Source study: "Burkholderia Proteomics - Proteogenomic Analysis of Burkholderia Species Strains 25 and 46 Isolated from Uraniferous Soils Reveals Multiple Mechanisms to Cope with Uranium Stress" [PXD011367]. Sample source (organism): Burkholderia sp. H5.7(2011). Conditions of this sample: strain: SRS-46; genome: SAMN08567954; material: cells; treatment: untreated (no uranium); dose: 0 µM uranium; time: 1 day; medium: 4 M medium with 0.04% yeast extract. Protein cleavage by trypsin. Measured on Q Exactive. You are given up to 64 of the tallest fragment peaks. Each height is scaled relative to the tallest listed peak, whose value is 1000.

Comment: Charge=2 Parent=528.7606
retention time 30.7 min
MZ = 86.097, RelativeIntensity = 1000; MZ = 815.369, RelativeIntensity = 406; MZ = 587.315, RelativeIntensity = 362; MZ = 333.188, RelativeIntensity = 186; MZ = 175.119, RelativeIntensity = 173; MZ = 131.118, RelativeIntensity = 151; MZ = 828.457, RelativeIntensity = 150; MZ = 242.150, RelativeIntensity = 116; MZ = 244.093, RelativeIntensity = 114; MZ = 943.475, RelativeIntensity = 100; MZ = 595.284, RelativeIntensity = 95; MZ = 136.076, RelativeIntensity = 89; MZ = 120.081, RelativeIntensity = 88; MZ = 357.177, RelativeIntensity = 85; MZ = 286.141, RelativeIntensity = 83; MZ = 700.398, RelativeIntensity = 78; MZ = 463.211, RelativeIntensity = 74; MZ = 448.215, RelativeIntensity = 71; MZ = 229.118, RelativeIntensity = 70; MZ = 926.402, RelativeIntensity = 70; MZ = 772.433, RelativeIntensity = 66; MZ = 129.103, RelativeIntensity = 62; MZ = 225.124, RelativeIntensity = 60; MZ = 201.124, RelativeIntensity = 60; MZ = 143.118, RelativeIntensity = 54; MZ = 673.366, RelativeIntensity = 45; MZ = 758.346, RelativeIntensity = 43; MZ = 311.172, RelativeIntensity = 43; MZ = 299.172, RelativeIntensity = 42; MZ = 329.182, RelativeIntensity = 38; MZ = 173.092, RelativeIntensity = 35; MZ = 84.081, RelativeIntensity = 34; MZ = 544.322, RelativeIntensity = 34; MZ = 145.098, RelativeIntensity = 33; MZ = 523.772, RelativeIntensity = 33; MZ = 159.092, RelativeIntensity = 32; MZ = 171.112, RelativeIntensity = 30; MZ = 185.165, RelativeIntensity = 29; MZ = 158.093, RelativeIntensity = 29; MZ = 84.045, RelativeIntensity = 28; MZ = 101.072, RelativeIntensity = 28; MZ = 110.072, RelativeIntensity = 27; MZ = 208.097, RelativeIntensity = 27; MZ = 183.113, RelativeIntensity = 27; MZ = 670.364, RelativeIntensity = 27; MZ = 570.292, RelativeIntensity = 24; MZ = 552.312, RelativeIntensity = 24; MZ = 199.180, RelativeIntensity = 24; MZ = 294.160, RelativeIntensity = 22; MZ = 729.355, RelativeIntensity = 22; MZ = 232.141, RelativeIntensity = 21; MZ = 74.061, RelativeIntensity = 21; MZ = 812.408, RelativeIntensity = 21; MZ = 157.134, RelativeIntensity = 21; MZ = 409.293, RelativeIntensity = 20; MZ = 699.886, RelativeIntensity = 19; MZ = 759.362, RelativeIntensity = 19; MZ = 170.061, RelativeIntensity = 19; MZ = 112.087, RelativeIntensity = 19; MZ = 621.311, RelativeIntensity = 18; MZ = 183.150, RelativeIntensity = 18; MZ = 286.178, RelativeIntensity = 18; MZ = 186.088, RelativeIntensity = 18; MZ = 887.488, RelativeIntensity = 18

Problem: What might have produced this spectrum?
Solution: IQGYFDTGR
Match probability: 99%

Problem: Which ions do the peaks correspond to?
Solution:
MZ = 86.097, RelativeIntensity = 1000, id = imm(L/I); MZ = 815.369, RelativeIntensity = 406, id = y7+; MZ = 587.315, RelativeIntensity = 362, id = n/a; MZ = 333.188, RelativeIntensity = 186, id = y3+; MZ = 175.119, RelativeIntensity = 173, id = y1+; MZ = 131.118, RelativeIntensity = 151, id = n/a; MZ = 828.457, RelativeIntensity = 150, id = n/a; MZ = 242.150, RelativeIntensity = 116, id = b2+; MZ = 244.093, RelativeIntensity = 114, id = n/a; MZ = 943.475, RelativeIntensity = 100, id = n/a; MZ = 595.284, RelativeIntensity = 95, id = y5+; MZ = 136.076, RelativeIntensity = 89, id = imm(Y); MZ = 120.081, RelativeIntensity = 88, id = imm(F); MZ = 357.177, RelativeIntensity = 85, id = n/a; MZ = 286.141, RelativeIntensity = 83, id = n/a; MZ = 700.398, RelativeIntensity = 78, id = n/a; MZ = 463.211, RelativeIntensity = 74, id = y8-H2O++; MZ = 448.215, RelativeIntensity = 71, id = y4+; MZ = 229.118, RelativeIntensity = 70, id = n/a; MZ = 926.402, RelativeIntensity = 70, id = y8-NH3+; MZ = 772.433, RelativeIntensity = 66, id = n/a; MZ = 129.103, RelativeIntensity = 62, id = n/a; MZ = 225.124, RelativeIntensity = 60, id = b2-NH3+; MZ = 201.124, RelativeIntensity = 60, id = n/a; MZ = 143.118, RelativeIntensity = 54, id = n/a; MZ = 673.366, RelativeIntensity = 45, id = n/a; MZ = 758.346, RelativeIntensity = 43, id = y6+; MZ = 311.172, RelativeIntensity = 43, id = n/a; MZ = 299.172, RelativeIntensity = 42, id = b3+; MZ = 329.182, RelativeIntensity = 38, id = n/a; MZ = 173.092, RelativeIntensity = 35, id = n/a; MZ = 84.081, RelativeIntensity = 34, id = n/a; MZ = 544.322, RelativeIntensity = 34, id = n/a; MZ = 145.098, RelativeIntensity = 33, id = n/a; MZ = 523.772, RelativeIntensity = 33, id = n/a; MZ = 159.092, RelativeIntensity = 32, id = n/a; MZ = 171.112, RelativeIntensity = 30, id = n/a; MZ = 185.165, RelativeIntensity = 29, id = n/a; MZ = 158.093, RelativeIntensity = 29, id = y1-NH3+; MZ = 84.045, RelativeIntensity = 28, id = imm(Q-NH3); MZ = 101.072, RelativeIntensity = 28, id = imm(Q); MZ = 110.072, RelativeIntensity = 27, id = n/a; MZ = 208.097, RelativeIntensity = 27, id = n/a; MZ = 183.113, RelativeIntensity = 27, id = n/a; MZ = 670.364, RelativeIntensity = 27, id = n/a; MZ = 570.292, RelativeIntensity = 24, id = n/a; MZ = 552.312, RelativeIntensity = 24, id = n/a; MZ = 199.180, RelativeIntensity = 24, id = n/a; MZ = 294.160, RelativeIntensity = 22, id = n/a; MZ = 729.355, RelativeIntensity = 22, id = n/a; MZ = 232.141, RelativeIntensity = 21, id = y2+; MZ = 74.061, RelativeIntensity = 21, id = imm(T); MZ = 812.408, RelativeIntensity = 21, id = n/a; MZ = 157.134, RelativeIntensity = 21, id = n/a; MZ = 409.293, RelativeIntensity = 20, id = n/a; MZ = 699.886, RelativeIntensity = 19, id = n/a; MZ = 759.362, RelativeIntensity = 19, id = n/a; MZ = 170.061, RelativeIntensity = 19, id = n/a; MZ = 112.087, RelativeIntensity = 19, id = imm(R-NH3); MZ = 621.311, RelativeIntensity = 18, id = n/a; MZ = 183.150, RelativeIntensity = 18, id = n/a; MZ = 286.178, RelativeIntensity = 18, id = n/a; MZ = 186.088, RelativeIntensity = 18, id = internal-QG; MZ = 887.488, RelativeIntensity = 18, id = n/a
Likely co-fragmented peptide: TAIVEGLAQR/2 at m/z 529.30, with b2+ 173.092, b3+ 286.178, y5+ 544.322, y6+ 673.366, y7+ 772.433